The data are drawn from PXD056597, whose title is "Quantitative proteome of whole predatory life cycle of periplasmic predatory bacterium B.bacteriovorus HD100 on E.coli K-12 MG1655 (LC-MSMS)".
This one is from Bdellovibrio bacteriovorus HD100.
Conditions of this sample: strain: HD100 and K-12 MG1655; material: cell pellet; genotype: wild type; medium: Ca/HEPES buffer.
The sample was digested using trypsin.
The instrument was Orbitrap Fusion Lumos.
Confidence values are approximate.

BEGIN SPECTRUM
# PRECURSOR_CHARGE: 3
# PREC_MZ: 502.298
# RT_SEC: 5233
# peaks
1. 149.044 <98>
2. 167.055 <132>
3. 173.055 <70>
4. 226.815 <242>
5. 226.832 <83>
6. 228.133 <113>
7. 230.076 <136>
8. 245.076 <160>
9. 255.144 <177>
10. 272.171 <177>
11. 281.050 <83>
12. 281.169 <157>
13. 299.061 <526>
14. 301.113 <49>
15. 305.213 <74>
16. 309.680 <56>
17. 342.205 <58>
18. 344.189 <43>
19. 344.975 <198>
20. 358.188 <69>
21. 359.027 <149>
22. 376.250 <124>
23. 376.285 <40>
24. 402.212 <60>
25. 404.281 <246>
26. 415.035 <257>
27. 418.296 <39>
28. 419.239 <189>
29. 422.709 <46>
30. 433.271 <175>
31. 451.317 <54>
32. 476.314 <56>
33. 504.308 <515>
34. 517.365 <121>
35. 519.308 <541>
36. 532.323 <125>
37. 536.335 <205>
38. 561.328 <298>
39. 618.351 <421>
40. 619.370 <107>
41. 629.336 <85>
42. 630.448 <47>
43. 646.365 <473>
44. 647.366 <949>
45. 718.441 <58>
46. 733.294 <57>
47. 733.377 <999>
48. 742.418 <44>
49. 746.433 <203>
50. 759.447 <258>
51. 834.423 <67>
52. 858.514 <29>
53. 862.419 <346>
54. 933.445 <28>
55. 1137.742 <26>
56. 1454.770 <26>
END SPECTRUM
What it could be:
* [+304.2071]-VDQVLNLFPR (99%)
Molecular formula: C63[13C]7H114N16[15N]2O18; Share of listed intensity explained: 38%; Backbone bonds with an ion: 8 of 9; Species: Bdellovibrio bacteriovorus; Residues whose order the peaks leave open: P9-R10
Explained peaks:
m/z 647.366: b3
m/z 519.308: b2
m/z 646.365: y5
m/z 759.447: y6
m/z 404.281: b1
m/z 746.433: b4
m/z 419.239: y3
m/z 255.144: y2-NH3
m/z 272.171: y2
m/z 532.323: y4
m/z 619.370: a3
m/z 629.336: y5-NH3
m/z 305.213: tag ion
m/z 402.212: y3-NH3
m/z 718.441: a4
m/z 742.418: y6-NH3
m/z 376.285: a1
m/z 858.514: y7